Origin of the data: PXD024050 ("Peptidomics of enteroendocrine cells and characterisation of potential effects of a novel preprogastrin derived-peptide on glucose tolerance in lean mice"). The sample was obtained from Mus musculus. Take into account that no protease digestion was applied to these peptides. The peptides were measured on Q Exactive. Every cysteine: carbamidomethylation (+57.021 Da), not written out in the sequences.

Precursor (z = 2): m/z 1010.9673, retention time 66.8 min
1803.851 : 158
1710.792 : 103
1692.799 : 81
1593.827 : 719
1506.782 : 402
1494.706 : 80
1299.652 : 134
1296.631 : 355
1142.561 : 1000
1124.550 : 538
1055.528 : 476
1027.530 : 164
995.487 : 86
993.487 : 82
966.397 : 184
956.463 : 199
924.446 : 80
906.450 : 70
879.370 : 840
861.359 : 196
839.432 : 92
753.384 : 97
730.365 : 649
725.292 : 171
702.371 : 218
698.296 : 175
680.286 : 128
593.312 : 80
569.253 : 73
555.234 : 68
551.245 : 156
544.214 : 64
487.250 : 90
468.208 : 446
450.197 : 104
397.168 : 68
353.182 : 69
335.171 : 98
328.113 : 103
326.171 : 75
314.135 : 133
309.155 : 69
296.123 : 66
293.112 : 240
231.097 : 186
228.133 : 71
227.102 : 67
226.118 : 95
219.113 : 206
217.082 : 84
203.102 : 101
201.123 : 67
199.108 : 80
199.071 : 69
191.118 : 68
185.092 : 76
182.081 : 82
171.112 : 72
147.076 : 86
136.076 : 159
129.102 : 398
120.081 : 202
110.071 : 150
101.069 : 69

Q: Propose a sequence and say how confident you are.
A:
1. FAVQFHPEVSPGPTDTEY | 0.99

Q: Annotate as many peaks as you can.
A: 101.069: imm Q, 110.071: imm H, 120.081: imm F, 136.076: imm Y, 171.112: internal AV, 182.081: y1+, 185.092: internal SP, 191.118: a2+, 199.071: internal TD-H2O, 199.108: internal PT, 203.102: internal TE-CO, 217.082: internal TD, 219.113: b2+, 227.102: internal PE, 228.133: internal VQ, 231.097: internal TE, 293.112: y2-H2O+, 296.123: internal PTD-H2O, 314.135: internal PTD, 326.171: internal PEV, 353.182: internal PGPT, 468.208: internal PGPTD, 569.253: internal PGPTDT, 593.312: b5+, 702.371: a6+, 725.292: y6+, 730.365: b6+, 861.359: y8-H2O+, 879.370: y8+, 956.463: b8+, 966.397: y9+, 1027.530: a9+, 1055.528: b9+, 1124.550: b10-H2O+, 1142.561: b10+, 1296.631: b12+, 1692.799: b16-H2O+, 1710.792: b16+

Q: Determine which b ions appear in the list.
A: b2, b5, b6, b8, b9, b10, b12 and b16.

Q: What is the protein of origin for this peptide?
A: Carbamoyl-phosphate synthase [ammonia], mitochondrial (Cps1, Q8C196), residues 372 to 389.